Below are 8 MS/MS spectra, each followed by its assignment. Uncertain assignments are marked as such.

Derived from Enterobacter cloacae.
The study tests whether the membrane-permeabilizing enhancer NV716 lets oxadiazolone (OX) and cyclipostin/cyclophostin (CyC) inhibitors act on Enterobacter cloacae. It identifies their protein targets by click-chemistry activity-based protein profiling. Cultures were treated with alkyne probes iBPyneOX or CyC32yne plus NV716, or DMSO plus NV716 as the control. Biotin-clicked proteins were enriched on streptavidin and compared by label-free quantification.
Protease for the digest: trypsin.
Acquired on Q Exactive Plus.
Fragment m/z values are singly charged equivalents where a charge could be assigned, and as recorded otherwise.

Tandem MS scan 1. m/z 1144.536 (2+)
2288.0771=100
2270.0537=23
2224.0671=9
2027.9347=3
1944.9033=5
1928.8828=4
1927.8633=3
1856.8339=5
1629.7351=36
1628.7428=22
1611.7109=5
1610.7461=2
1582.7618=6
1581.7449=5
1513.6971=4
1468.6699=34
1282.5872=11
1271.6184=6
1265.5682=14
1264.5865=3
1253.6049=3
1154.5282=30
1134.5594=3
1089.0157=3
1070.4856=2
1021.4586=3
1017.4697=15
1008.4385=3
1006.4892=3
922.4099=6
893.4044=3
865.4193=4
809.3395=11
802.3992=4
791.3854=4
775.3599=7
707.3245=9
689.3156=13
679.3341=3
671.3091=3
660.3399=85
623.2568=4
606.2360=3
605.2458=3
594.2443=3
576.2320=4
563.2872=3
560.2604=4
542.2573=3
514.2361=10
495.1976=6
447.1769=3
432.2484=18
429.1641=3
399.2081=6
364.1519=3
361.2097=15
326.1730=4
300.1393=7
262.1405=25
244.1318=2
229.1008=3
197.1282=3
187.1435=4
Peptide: ITESEFLWQHNQDPMAVDK (very strong, 99%)
Mods: none
Calculated mass: 2287.0579 Da
Cleavages seen: 13 of 18
Neutral mass: 2287.057 Da
Peaks accounted for: 187.1435 is a2 | 197.1282 is b2-H2O | 229.1008 is int. PM | 244.1318 is y2-H2O | 262.1405 is y2 | 300.1393 is int. PMA | 326.1730 is b3-H2O | 361.2097 is y3 | 364.1519 is int. SEF | 399.2081 is int. PMAV | 432.2484 is y4 | 447.1769 is int. TESE | 495.1976 is int. HNQD | 514.2361 is int. PMAVD | 560.2604 is b5 | 563.2872 is y5 | 660.3399 is y6 | 679.3341 is a6 | 689.3156 is b6-H2O | 707.3245 is b6 | 775.3599 is y7 | 791.3854 is y13²⁺ | 802.3992 is b7-H2O | 1006.4892 is b8 | 1017.4697 is y9 | 1134.5594 is b9 | 1154.5282 is y10 | 1253.6049 is b10-H2O | 1264.5865 is y11-H2O | 1265.5682 is y11-NH3 | 1271.6184 is b10 | 1282.5872 is y11 | 1468.6699 is y12 | 1513.6971 is b12 | 1581.7449 is y13 | 1582.7618 is y13 iso1 | 1610.7461 is b13-H2O | 1611.7109 is b13-NH3 | 1628.7428 is b13 | 1629.7351 is b13 iso1 | 1856.8339 is b15 | 1927.8633 is b16 | 1928.8828 is b16 iso1 | 1944.9033 is y16 | 2288.0771 is p

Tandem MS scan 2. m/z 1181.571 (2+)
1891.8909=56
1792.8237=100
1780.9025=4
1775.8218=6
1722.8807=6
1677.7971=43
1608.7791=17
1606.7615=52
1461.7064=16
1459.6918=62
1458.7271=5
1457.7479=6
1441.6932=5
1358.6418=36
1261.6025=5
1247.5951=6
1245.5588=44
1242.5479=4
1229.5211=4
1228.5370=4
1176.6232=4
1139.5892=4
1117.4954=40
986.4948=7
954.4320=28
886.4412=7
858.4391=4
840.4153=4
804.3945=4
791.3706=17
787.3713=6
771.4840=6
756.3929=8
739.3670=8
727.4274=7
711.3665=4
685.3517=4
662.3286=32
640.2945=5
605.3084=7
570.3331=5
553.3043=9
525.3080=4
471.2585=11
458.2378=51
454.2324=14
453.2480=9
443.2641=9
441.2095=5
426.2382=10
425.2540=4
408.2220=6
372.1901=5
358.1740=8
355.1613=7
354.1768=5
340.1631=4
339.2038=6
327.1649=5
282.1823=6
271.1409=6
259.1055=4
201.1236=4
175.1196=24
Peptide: VGNSLVDAFTLQYYEGFPADR (very strong, 99%)
Mods: none
Calculated mass: 2361.1277 Da
Cleavages seen: 16 of 20
Neutral mass: 2361.127 Da
Peaks accounted for: 175.1196 is y1 | 201.1236 is int. SL | 259.1055 is int. GNS | 271.1409 is b3 | 340.1631 is b4-H2O | 358.1740 is b4 | 372.1901 is int. GNSL | 441.2095 is y4-NH3 | 443.2641 is a5 | 453.2480 is b5-H2O | 454.2324 is b5-NH3 | 458.2378 is y4 | 471.2585 is b5 | 553.3043 is b6-NH3 | 605.3084 is y5 | 662.3286 is y6 | 685.3517 is b7 | 739.3670 is b8-NH3 | 756.3929 is b8 | 791.3706 is y7 | 886.4412 is b9-NH3 | 954.4320 is y8 | 986.4948 is b10-H2O | 1117.4954 is y9 | 1228.5370 is y10-NH3 | 1245.5588 is y10 | 1358.6418 is y11 | 1441.6932 is y12-H2O | 1459.6918 is y12 | 1606.7615 is y13 | 1677.7971 is y14 | 1792.8237 is y15 | 1891.8909 is y16

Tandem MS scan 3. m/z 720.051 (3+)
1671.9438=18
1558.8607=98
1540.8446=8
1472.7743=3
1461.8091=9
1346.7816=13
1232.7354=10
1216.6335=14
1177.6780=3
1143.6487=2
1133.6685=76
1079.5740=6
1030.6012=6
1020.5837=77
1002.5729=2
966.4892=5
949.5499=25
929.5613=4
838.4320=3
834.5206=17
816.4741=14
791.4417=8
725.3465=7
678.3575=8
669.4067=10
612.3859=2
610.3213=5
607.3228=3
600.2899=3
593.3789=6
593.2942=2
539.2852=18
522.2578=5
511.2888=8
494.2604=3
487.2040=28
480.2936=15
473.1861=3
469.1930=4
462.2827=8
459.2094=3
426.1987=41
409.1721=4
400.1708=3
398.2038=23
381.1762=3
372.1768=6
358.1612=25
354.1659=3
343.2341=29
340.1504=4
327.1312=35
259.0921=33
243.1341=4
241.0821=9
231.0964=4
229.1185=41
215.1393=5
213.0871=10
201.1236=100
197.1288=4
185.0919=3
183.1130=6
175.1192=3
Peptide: DLEEIPDNVIADLQIHPVK (very strong, 99%)
Mods: none
Calculated mass: 2157.1317 Da
Cleavages seen: 14 of 18
Neutral mass: 2157.131 Da
Peaks accounted for: 185.0919 is int. PD-CO | 197.1288 is int. PV | 201.1236 is a2 | 213.0871 is int. PD | 215.1393 is int. LE-CO | 229.1185 is b2 | 231.0964 is int. EE-CO | 241.0821 is int. EE-H2O | 243.1341 is int. LE | 259.0921 is int. EE | 327.1312 is int. PDN | 340.1504 is b3-H2O | 343.2341 is y3 | 354.1659 is int. LEE-H2O | 358.1612 is b3 | 372.1768 is int. LEE | 426.1987 is int. PDNV | 459.2094 is a4 | 462.2827 is y4-H2O | 469.1930 is b4-H2O | 480.2936 is y4 | 487.2040 is b4 | 539.2852 is int. PDNVI | 593.3789 is y5 | 600.2899 is b5 | 610.3213 is int. PDNVIA | 834.5206 is y7 | 949.5499 is y8 | 1002.5729 is y9-H2O | 1020.5837 is y9 | 1079.5740 is p²⁺ | 1133.6685 is y10 | 1232.7354 is y11 | 1346.7816 is y12 | 1461.8091 is y13 | 1540.8446 is y14-H2O | 1558.8607 is y14 | 1671.9438 is y15

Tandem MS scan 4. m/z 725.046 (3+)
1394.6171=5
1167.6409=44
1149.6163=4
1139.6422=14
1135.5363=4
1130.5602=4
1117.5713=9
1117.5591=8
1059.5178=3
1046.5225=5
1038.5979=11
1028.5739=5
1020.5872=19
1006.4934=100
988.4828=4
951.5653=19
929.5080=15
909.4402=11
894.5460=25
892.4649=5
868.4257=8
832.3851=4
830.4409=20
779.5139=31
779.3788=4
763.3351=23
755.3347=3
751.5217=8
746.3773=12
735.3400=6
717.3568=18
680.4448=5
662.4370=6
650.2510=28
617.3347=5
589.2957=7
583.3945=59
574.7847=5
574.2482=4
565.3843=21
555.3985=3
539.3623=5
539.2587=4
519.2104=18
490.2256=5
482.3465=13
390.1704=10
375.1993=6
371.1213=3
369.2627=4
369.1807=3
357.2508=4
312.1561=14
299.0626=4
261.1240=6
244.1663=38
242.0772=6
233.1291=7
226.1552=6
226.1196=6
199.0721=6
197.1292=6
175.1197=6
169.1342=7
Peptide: RLVITPVDGSEPYEEMIPK (very strong, 99%)
Mods: none
Calculated mass: 2172.1137 Da
Cleavages seen: 14 of 18
Neutral mass: 2172.116 Da
Peaks accounted for: 169.1342 is int. PV-CO | 197.1292 is int. PV | 226.1552 is y2-H2O | 233.1291 is int. PY-CO | 244.1663 is y2 | 261.1240 is int. PY | 312.1561 is int. PVD | 357.2508 is y3 | 369.1807 is int. PVDG | 369.2627 is b3 | 390.1704 is int. EPY | 482.3465 is b4 | 519.2104 is int. EPYE | 555.3985 is a5 | 565.3843 is b5-H2O | 583.3945 is b5 | 617.3347 is y5 | 650.2510 is int. PYEEM | 662.4370 is b6-H2O | 680.4448 is b6 | 746.3773 is y6 | 751.5217 is a7 | 763.3351 is int. PYEEMI | 779.5139 is b7 | 894.5460 is b8 | 909.4402 is y7 | 951.5653 is b9 | 988.4828 is y8-H2O | 1006.4934 is y8 | 1020.5872 is b10-H2O | 1038.5979 is b10 | 1135.5363 is y9 | 1139.6422 is a11 | 1167.6409 is b11 | 1394.6171 is y12

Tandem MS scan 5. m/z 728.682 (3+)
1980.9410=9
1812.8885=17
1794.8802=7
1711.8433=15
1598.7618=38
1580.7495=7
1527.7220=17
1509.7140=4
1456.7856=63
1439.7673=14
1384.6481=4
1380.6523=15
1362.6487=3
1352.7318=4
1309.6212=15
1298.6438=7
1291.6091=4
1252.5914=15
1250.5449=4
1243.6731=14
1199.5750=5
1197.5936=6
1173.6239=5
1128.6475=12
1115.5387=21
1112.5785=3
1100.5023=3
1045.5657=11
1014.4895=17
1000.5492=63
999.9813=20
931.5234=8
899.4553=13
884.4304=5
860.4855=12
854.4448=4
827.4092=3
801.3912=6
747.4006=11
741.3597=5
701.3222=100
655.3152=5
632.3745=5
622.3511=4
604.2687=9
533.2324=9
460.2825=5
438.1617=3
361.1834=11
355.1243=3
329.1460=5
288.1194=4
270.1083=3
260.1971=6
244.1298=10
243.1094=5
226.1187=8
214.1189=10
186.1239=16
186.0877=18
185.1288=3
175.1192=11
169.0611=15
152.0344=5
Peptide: GQGETLAFAGHTDVVPAGDADR (very strong, 99%)
Mods: none
Calculated mass: 2183.0243 Da
Cleavages seen: 18 of 21
Neutral mass: 2183.024 Da
Peaks accounted for: 169.0611 is b2-NH3 | 175.1192 is y1 | 185.1288 is int. LA | 186.0877 is b2 | 226.1187 is int. PAG | 243.1094 is b3 | 270.1083 is int. GET-H2O | 288.1194 is int. GET | 355.1243 is b4-NH3 | 361.1834 is y3 | 533.2324 is y5 | 604.2687 is y6 | 655.3152 is y13²⁺ | 701.3222 is y7 | 899.4553 is y9 | 999.9813 is y20²⁺ | 1014.4895 is y10 | 1115.5387 is y11 | 1252.5914 is y12 | 1291.6091 is y13-H2O | 1309.6212 is y13 | 1362.6487 is y14-H2O | 1380.6523 is y14 | 1384.6481 is b14 | 1509.7140 is y15-H2O | 1527.7220 is y15 | 1598.7618 is y16 | 1711.8433 is y17 | 1794.8802 is y18-H2O | 1812.8885 is y18 | 1980.9410 is y20-H2O

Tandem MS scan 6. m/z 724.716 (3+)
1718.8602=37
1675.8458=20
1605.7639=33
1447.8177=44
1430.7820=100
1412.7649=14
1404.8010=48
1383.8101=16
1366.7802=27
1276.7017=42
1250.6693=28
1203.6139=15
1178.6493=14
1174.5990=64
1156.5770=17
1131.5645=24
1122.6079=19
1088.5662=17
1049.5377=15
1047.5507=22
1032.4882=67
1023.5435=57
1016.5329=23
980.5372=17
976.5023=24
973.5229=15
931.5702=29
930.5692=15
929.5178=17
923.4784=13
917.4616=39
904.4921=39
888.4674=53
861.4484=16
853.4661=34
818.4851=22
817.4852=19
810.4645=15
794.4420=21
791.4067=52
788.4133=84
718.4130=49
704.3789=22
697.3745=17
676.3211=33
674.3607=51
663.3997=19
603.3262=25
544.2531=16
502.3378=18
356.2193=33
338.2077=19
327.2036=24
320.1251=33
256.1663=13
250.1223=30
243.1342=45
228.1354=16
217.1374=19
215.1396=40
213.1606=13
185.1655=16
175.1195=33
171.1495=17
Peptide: VTQAATLAEIPTSTPASDALSK (weak, 60%)
Neutral mass: 2171.126 Da
Peaks accounted for: 788.4133 is y8 | 976.5023 is y10 | 980.5372 is b10-H2O | 1156.5770 is y12-H2O | 1174.5990 is y12 | 1178.6493 is b12-H2O

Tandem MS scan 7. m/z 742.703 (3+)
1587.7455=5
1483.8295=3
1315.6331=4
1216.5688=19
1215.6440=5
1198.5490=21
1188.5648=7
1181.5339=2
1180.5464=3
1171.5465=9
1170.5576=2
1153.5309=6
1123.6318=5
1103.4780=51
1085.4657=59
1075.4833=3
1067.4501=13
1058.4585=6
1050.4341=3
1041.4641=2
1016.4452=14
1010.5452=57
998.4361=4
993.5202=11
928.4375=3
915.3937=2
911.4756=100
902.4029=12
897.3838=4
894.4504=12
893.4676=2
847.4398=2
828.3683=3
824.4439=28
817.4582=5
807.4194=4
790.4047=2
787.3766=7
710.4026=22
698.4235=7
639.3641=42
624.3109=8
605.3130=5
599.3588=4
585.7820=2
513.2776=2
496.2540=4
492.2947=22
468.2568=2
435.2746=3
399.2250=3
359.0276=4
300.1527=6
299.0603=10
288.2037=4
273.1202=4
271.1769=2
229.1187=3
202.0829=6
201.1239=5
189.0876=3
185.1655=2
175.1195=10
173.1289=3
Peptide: STLGHQYDNSLVSNAFGFLR (very strong, 99%)
Mods: none
Calculated mass: 2225.0865 Da
Cleavages seen: 16 of 19
Neutral mass: 2225.087 Da
Peaks accounted for: 173.1289 is int. SL-CO | 175.1195 is y1 | 189.0876 is b2 | 201.1239 is int. SL | 202.0829 is int. NS | 271.1769 is y2-NH3 | 273.1202 is int. SNA | 288.2037 is y2 | 435.2746 is y3 | 468.2568 is a5 | 492.2947 is y4 | 496.2540 is b5 | 624.3109 is b6 | 639.3641 is y5 | 710.4026 is y6 | 787.3766 is b7 | 807.4194 is y7-NH3 | 824.4439 is y7 | 893.4676 is y8-H2O | 894.4504 is y8-NH3 | 902.4029 is b8 | 911.4756 is y8 | 993.5202 is y9-NH3 | 998.4361 is b9-H2O | 1010.5452 is y9 | 1016.4452 is b9 | 1075.4833 is a10 | 1085.4657 is b10-H2O | 1103.4780 is b10 | 1123.6318 is y10 | 1188.5648 is a11 | 1198.5490 is b11-H2O | 1216.5688 is b11 | 1315.6331 is b12 | 1587.7455 is b15

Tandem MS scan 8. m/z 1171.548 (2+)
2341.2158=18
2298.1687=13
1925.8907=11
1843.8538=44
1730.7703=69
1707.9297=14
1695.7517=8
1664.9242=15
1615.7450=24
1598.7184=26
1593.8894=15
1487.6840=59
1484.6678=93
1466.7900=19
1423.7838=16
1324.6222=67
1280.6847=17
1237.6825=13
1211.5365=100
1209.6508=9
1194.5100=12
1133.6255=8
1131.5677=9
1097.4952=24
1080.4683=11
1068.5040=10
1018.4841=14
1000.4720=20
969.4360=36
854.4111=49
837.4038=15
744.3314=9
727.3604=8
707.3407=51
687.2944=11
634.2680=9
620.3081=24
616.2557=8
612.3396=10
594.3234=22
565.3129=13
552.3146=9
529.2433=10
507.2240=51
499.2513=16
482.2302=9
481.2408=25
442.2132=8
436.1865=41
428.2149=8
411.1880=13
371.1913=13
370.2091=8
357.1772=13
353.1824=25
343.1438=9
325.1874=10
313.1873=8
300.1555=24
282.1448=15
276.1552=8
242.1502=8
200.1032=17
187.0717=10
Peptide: EGLAQLDQYINQDFSLAC(cam)EK (very strong, 99%)
Mods: carbamidomethylation on C18
Calculated mass: 2341.0896 Da
Cleavages seen: 17 of 19
Neutral mass: 2341.081 Da
Peaks accounted for: 187.0717 is b2 | 200.1032 is int. AQ | 242.1502 is int. QL | 276.1552 is y2 | 282.1448 is b3-H2O | 300.1555 is b3 | 313.1873 is int. LAQ | 353.1824 is b4-H2O | 357.1772 is int. QLD | 370.2091 is int. GLAQ | 371.1913 is b4 | 428.2149 is int. AQLD | 436.1865 is y3 | 481.2408 is b5-H2O | 482.2302 is b5-NH3 | 499.2513 is b5 | 507.2240 is y4 | 594.3234 is b6-H2O | 612.3396 is b6 | 620.3081 is y5 | 707.3407 is y6 | 727.3604 is b7 | 837.4038 is b8-H2O | 854.4111 is y7 | 969.4360 is y8 | 1000.4720 is b9-H2O | 1018.4841 is b9 | 1080.4683 is y9-NH3 | 1097.4952 is y9 | 1131.5677 is b10 | 1194.5100 is y10-NH3 | 1211.5365 is y10 | 1324.6222 is y11 | 1487.6840 is y12 | 1598.7184 is y13-NH3 | 1615.7450 is y13 | 1730.7703 is y14 | 1843.8538 is y15